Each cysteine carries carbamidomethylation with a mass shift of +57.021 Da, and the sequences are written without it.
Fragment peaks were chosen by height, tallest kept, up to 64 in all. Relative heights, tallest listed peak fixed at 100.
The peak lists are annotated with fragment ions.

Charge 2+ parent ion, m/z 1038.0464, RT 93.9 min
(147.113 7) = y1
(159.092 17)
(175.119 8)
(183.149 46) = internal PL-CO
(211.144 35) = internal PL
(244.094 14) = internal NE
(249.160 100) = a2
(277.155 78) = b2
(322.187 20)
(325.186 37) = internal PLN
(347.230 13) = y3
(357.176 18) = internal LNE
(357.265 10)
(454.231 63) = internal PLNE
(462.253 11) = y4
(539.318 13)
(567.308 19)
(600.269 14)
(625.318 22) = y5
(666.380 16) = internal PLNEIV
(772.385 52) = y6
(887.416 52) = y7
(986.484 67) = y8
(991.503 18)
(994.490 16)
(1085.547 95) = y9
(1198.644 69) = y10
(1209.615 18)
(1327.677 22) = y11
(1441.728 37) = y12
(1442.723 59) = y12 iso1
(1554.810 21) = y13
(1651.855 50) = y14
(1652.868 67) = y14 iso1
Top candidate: YLFPLNEIVVDFYDSLK
Reliability: very strong
Molecular formula: C101H147N19O28
Calculated mass: 2074.0663 Da
Error: +5.8 ppm
Backbone bonds with an ion: 14 of 16
Protein match: Translation factor GUF1, mitochondrial (GUF1, Q8N442)
Taxon: Homo sapiens
Order not fixed by the main ion series: Y1-L2, S15-L16

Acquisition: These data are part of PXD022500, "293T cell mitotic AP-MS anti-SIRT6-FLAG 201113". The sample material stems from Homo sapiens. Sample details: strain: HEK293T; material: cells; treatment: paclitaxel (mitotic arrest); time: mitosis; medium: DMEM with 10% fetal bovine serum; extract: anti-FLAG immunoprecipitation, in-gel digest. Proteolysis was carried out with trypsin. Measured on Q Exactive HF (HCD).